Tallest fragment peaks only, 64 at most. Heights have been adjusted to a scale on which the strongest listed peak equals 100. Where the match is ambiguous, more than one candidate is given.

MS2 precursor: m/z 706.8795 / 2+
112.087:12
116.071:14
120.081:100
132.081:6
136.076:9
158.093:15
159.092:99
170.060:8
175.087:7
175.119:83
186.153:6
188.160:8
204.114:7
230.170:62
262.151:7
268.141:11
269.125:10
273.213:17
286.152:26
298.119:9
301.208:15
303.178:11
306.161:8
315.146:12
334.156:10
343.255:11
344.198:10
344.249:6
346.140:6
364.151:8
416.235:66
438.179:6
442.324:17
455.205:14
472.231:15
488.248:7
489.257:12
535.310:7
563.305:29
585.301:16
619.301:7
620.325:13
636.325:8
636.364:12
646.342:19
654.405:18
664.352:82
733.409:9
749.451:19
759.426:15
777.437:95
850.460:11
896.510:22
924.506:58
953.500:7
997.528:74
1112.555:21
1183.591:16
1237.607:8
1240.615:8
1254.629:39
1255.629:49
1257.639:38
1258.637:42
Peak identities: 175.12 y1, 303.18 y2, 489.26 y3, 636.33 y4, 850.46 y6, 997.53 y7, 1112.56 y8, 301.21 b1, 416.24 b2, 563.31 b3, 664.35 b4, 777.44 b5, 924.51 b6, 158.09 y1-NH3, 286.15 y2-NH3, 472.23 y3-NH3, 619.30 y4-NH3, 646.34 b4-H2O, 759.43 b5-H2O, 273.21 a1, 535.31 a3, 896.51 a6, 306.16 int FW-CO, 315.15 int WQ, 334.16 int FW, 346.14 int DFT-H2O, 364.15 int DFT, 112.09 immonium R-NH3, 120.08 immonium F, 159.09 immonium W, 230.17 cleaved tag
Hits:
1) (tmt)-ADFTLFWQR (0.99)
Molecular formula: C65[13C]4H98N15[15N]O16; Theoretical neutral mass: 1411.7451 Da; Precursor mass error: -0.5 ppm; Bonds covered: 8 of 8; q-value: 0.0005

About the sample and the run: Sample from Drosophila melanogaster. Experimental condition: extract: iPOND streptavidin pull-down of EdU-labelled nascent chromatin; multiplexed conditions: EdU pulse and thymidine chase replicates. Protein cleavage by trypsin. Fragmentation was done with HCD.